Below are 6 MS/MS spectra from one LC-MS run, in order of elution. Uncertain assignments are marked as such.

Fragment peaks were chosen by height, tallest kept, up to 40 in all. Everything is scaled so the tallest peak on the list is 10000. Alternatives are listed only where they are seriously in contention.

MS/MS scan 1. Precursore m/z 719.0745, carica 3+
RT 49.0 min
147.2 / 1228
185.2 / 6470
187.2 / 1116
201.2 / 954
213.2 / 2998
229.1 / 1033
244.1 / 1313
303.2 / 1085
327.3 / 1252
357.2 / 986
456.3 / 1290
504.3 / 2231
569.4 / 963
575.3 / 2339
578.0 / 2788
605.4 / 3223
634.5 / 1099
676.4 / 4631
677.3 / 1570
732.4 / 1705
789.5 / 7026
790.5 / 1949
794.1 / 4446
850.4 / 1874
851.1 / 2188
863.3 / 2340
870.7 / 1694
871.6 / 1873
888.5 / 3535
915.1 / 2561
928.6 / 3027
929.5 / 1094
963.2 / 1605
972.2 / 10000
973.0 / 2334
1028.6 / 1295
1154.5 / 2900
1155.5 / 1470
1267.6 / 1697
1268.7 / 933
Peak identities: -
Proposed peptides: unidentified

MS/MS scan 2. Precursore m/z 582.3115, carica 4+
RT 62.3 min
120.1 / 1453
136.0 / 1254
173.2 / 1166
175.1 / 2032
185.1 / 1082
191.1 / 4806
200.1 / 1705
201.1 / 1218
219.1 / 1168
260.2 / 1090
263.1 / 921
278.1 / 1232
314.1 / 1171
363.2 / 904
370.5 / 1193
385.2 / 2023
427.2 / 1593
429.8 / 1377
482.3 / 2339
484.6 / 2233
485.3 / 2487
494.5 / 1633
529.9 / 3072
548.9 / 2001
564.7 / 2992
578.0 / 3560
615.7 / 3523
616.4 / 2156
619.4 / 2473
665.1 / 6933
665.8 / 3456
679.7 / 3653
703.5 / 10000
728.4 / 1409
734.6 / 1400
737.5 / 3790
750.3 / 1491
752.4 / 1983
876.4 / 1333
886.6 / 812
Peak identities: -
Proposed peptides: no peptide assigned

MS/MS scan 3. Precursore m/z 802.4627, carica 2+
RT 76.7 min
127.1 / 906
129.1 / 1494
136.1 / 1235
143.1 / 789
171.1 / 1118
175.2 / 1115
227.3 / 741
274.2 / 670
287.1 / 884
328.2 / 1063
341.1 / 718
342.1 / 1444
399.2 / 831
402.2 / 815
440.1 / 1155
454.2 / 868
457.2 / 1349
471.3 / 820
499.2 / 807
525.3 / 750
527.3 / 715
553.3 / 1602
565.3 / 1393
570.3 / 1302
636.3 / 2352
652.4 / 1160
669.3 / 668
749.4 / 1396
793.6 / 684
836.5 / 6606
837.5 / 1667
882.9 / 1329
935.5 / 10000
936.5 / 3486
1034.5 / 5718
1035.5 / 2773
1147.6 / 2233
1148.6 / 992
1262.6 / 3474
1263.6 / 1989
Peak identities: 175.2: y1, 274.2: y2, 402.2: y3, 565.3: y4, 636.3: y5, 749.4: y6, 836.5: y7, 935.5: y8, 1034.5: y9, 1147.6: y10, 1262.6: y11, 171.1: b2, 342.1: b3, 457.2: b4, 570.3: b5, 669.3: b6, 440.1: b4-NH3, 553.3: b5-NH3, 652.4: b6-NH3, 143.1: a2, 793.6: p-H2O++, 136.1: Y immonium, 936.5: y8 iso1, 1035.5: y9 iso1, 1148.6: y10 iso1, 1263.6: y11 iso1
Proposed peptides:
1. VAK(carb)DLVVSLAYQVR (high, 85%)
2. (carb)-VAKDLVVSLAYQVR (very low, 5%)
The doubt is over which residue is modified.

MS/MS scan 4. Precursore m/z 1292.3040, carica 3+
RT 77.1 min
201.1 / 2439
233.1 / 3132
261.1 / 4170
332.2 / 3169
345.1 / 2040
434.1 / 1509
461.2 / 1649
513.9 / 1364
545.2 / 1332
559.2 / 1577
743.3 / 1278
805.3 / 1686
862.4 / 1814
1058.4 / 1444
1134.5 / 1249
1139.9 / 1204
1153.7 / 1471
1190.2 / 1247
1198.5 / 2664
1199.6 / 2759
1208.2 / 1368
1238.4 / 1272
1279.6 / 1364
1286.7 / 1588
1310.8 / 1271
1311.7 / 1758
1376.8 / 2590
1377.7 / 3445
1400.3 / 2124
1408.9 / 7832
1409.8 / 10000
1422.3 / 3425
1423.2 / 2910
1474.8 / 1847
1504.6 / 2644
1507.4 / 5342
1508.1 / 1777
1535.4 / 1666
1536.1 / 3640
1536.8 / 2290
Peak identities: 559.2: y5, 743.3: y7, 1198.5: y11, 1310.8: y24++, 1408.9: y26++, 1535.4: y29++, 261.1: b2, 332.2: b3, 461.2: b4, 805.3: b7, 862.4: b8, 1058.4: b10, 545.2: b5-NH3, 233.1: a2
Proposed peptides:
1. FLAETDQGPVPVEITAVEDDHVVVDGNHM(ox)LAGQNLK isolated at M+1 (low, 60%)
2. FLAETDQGPVPVEITAVEDDHVVVDGN(deam)HM(ox)LAGQNLK (very low, 20%)
The 1 Da shift has two readings: isotope or deamidation.

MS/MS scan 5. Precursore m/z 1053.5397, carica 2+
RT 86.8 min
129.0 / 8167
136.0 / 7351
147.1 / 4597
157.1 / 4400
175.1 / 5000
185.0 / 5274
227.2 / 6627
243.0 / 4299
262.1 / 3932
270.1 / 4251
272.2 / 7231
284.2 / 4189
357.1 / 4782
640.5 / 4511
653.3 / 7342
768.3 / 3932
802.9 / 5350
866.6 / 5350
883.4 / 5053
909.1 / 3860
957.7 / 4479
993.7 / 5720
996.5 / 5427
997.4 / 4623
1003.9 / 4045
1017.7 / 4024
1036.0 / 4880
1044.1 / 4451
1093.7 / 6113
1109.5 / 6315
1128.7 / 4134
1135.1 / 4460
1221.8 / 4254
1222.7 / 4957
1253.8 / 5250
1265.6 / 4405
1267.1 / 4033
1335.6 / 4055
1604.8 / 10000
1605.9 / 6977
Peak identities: 175.1: y1, 653.3: y5, 768.3: y6, 883.4: y7, 996.5: y8, 1109.5: y9, 1222.7: y10, 1335.6: y11, 1604.8: y14, 802.9: y14++, 157.1: y1-H2O, 270.1: y2-H2O, 1605.9: y14 iso1
Proposed peptides:
1. (carb)-SNQEPATILLIDDHPMLR (moderate, 75%)

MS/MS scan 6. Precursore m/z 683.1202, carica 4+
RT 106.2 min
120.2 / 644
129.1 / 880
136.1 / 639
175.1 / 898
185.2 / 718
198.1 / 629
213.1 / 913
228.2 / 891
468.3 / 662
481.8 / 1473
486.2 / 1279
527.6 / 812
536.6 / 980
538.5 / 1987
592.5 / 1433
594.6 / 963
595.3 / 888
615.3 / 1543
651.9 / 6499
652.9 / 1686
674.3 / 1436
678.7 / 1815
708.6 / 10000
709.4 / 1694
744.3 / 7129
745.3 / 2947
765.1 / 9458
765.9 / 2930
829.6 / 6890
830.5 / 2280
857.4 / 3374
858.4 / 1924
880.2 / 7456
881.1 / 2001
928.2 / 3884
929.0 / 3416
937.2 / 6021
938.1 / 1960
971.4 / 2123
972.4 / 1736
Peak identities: 175.1: y1, 481.8: y7++, 538.5: y8++, 651.9: y10++, 708.6: y11++, 765.1: y12++, 829.6: y13++, 880.2: y14++, 937.2: y15++, 486.2: b4, 615.3: b5, 744.3: b6, 857.4: b7, 971.4: b8, 536.6: b9++, 928.2: y15-H2O++, 185.2: b3-H2O++, 468.3: b4-H2O, 678.7: p-H2O++++, 120.2: F immonium, 745.3: b6 iso1, 858.4: b7 iso1
Proposed peptides:
1. EK(ac)SVEELNTELLNLLREQFNLR (very low, 30%)
2. (ac)-EKSVEELNTELLNLLREQFNLR (very low, 25%)
The doubt is over which residue is modified.

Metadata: Protease: trypsin. The mass spectrometer used was Orbitrap Fusion, with HCD as the fragmentation method. The fragment scans are low resolution (about ±0.5 m/z).